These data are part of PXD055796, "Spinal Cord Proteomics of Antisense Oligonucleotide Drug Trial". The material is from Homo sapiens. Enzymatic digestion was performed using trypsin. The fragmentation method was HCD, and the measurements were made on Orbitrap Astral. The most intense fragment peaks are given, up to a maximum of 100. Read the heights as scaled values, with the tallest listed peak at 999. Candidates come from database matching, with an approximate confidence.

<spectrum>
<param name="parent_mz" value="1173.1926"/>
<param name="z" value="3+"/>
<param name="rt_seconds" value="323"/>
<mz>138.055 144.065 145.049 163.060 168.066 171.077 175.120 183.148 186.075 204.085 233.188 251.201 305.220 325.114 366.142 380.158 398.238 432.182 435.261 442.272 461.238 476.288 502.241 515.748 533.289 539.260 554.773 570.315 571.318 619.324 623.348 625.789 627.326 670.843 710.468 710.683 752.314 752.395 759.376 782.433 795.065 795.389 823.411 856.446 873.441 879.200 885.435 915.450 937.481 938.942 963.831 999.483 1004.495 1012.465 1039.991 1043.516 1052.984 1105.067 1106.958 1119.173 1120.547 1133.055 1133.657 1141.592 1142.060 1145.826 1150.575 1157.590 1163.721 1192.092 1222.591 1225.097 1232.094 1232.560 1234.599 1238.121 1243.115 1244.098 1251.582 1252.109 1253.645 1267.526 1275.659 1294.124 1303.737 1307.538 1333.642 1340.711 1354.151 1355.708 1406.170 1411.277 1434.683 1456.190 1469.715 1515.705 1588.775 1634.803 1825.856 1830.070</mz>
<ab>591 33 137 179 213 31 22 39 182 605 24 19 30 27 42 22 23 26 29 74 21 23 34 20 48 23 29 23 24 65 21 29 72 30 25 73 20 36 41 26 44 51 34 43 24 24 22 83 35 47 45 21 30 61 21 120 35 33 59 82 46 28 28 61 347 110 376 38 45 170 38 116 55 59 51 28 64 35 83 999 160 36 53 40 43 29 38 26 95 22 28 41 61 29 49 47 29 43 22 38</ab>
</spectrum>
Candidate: [+304.2071]-HEN[+1216.4229]TSSSPIQYEFSLTR with an M+1 precursor [90%]
Chemical formula: C140[13C]7H231N27[15N]2O69
Intensity explained: 51%
Bonds covered: 11 of 16
Source protein: Thy-1 membrane glycoprotein (THY1, P04216)
Explained peaks:
* 1252.109 = Y1 2+
* 204.085 = oxonium HexNAc
* 138.055 = oxonium HexNAc fragment
* 1150.575 = Y0 2+
* 168.066 = oxonium HexNAc-2H2O
* 186.075 = oxonium HexNAc-H2O
* 1253.645 = y10
* 1043.516 = y8
* 915.450 = y7
* 442.272 = b1
* 627.326 = y10 2+
* 1434.683 = Y3 2+
* 1515.705 = Y4 2+
* 366.142 = oxonium HexHexNAc
* 752.395 = y6
* 144.065 = oxonium HexNAc fragment
* 1004.495 = b15-NH3 2+
* 670.843 = y11 2+
* 1340.711 = y11
* 571.318 = b2
* 873.441 = b5
* 476.288 = y4
* 175.120 = y1
* 623.348 = y5
* 515.748 = b7-NH3 2+